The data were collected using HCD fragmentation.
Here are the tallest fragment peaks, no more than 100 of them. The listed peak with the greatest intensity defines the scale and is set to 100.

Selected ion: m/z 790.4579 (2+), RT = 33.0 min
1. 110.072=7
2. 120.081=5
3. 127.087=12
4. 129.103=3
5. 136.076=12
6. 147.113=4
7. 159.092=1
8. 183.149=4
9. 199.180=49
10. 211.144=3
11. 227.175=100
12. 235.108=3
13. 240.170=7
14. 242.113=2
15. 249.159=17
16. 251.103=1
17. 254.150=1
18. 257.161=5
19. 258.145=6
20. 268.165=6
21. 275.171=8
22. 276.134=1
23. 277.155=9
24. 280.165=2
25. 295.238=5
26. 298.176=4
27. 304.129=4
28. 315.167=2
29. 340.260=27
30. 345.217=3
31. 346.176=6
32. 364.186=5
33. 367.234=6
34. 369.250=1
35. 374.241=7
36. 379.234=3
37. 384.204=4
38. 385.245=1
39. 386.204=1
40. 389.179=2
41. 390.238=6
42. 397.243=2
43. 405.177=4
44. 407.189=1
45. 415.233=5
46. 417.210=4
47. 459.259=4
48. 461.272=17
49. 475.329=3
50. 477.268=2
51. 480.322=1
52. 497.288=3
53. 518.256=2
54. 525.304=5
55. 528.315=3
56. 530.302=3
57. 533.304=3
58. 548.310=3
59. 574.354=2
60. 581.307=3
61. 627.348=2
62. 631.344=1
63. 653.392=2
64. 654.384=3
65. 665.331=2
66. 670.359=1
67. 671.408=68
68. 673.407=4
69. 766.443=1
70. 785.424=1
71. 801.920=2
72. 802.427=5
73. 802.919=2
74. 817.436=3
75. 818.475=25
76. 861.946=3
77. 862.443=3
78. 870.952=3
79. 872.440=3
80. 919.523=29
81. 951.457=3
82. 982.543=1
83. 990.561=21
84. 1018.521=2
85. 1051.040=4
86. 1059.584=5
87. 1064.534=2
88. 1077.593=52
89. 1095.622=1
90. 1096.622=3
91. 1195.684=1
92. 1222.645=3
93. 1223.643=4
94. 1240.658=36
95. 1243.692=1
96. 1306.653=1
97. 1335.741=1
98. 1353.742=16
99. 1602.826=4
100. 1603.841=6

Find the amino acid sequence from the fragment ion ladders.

The neutral mass is 1578.901 Da for the 2+ precursor at m/z 790.4579.

Start at 19.018 (water plus a proton) and follow the y series from the C-terminus:
y1 147.113: +128.095 = K
y2 275.171: +128.058 = Q
y3 374.241: +99.070 = V
y4 461.272: +87.031 = S
y5 574.354: +113.082 = L/I
y6 671.408: +97.054 = P
y7 818.475: +147.067 = F
y8 919.523: +101.048 = T
y9 990.561: +71.038 = A
y10 1077.593: +87.032 = S
y11 1240.658: +163.065 = Y
y12 1353.742: +113.084 = L/I
Step from the final y ion to the whole peptide (MH+): 226.17 = possibly L/I + L/I

For the b series, read from the N-terminus and start from a proton (1.007):
b2 227.175: +226.168 = possibly L/I + L/I
b3 340.260: +113.085 = L/I

Putting the steps together: [226.168 Da]LYSATFPLSVQK. This is not a full sequence. I and L are not distinguished.

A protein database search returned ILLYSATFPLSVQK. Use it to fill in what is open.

IL weighs 226.168, for the gap of 226.168.
The whole peptide comes to 1578.902 Da, against 1578.901 measured.

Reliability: high, 99%
Annotated peaks: y1 at 147.113, y2 at 275.171, y3 at 374.241, y4 at 461.272, y5 at 574.354, y6 at 671.408, y7 at 818.475, y8 at 919.523, y9 at 990.561, y10 at 1077.593, y11 at 1240.658, y12 at 1353.742, b2 at 227.175, b3 at 340.260, y1-H2O at 129.103, y2-H2O at 257.161, y2-NH3 at 258.145, y6-H2O at 653.392, y6-NH3 at 654.384, y10-H2O at 1059.584, y11-H2O at 1222.645, y12-H2O at 1335.741, a2 at 199.180, internal-PL-CO at 183.149, internal-PL at 211.144, internal-LY-CO at 249.159, internal-YS at 251.103, internal-LY at 277.155, internal-PLS-H2O at 280.165, internal-PLS at 298.176, internal-SVQ at 315.167, internal-TFP at 346.176, internal-LYS at 364.186, internal-LLY at 390.238, internal-PLSV at 397.243, internal-SATF at 407.189, internal-ATFP at 417.210, internal-TFPL at 459.259, internal-LLYS at 477.268, internal-PLSVQ at 525.304, immonium F at 120.081, immonium Y at 136.076, y11-H2O iso1 at 1223.643
Probably co-isolated: FQEILNC[Carbamidomethyl]LFQNR (2+, m/z 791.39): b2 at 276.134, b3 at 405.177, b5 at 631.344, y8 at 1064.534, y10 at 1306.653